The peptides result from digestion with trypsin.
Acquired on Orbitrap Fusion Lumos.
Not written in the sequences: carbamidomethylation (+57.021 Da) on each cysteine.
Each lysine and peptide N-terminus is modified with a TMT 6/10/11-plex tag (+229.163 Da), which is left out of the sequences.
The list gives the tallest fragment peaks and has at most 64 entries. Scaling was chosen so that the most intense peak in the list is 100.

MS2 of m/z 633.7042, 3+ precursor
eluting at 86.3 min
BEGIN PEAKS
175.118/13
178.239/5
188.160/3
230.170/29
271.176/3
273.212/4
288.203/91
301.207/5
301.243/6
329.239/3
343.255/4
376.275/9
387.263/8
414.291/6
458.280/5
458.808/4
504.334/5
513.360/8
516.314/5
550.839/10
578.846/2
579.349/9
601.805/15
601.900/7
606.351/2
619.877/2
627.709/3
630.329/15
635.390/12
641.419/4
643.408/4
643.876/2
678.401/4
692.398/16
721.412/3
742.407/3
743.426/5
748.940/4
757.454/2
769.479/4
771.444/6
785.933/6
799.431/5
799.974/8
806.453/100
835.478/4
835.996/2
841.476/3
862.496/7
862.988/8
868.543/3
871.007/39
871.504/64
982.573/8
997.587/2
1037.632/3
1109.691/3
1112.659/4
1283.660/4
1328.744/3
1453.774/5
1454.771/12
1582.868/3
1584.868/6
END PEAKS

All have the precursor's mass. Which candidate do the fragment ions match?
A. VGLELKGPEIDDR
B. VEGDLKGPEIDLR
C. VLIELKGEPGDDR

Candidate B, VEGDLKGPEIDLR. b and y ions with a match: 4 for A, 18 for B and 4 for C.

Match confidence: 99%
Identified fragments:
b_11++: 806.45
y_2+: 288.20
whole tag: 230.17
b_9++: 692.40
b_4+: 630.33
y_1+: 175.12
y_9++: 635.39
b_6++: 550.84
b_7++: 579.35
b_12++: 862.99
a_1+: 301.24
y_12++: 785.93
b_2+: 458.28
y_7+: 799.43
y_4+: 516.31
b_10++: 748.94
b_1+: 329.24
y_6+: 742.41
y_11++: 721.41
y_2-NH3+: 271.18
y_8++: 578.85
Probable co-eluting peptide: ALVQQVEELRQK, 3+, precursor 633.72. Ions: y_1+ 376.28, b_2+ 414.29, y_2+ 504.33, b_3+ 513.36, b_4+ 641.42, b_5+ 769.48, b_6+ 868.54, b_7+ 997.59